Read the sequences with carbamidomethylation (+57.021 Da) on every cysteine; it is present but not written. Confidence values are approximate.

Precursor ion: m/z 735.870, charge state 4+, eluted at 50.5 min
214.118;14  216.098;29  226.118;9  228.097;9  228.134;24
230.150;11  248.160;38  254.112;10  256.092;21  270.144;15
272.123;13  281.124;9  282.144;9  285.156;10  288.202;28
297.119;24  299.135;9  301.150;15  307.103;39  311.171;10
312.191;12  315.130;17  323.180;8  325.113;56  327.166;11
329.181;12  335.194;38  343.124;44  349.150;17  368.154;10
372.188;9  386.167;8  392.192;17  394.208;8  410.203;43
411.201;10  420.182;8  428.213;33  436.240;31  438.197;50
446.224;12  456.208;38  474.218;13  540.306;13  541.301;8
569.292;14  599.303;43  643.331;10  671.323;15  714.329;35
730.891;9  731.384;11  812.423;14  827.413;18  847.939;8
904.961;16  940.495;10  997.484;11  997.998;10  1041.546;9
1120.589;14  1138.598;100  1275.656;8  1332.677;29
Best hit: none found
Precursor neutral mass: 2939.451 Da

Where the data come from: Cleavage enzyme: trypsin. Precursors were fragmented using HCD.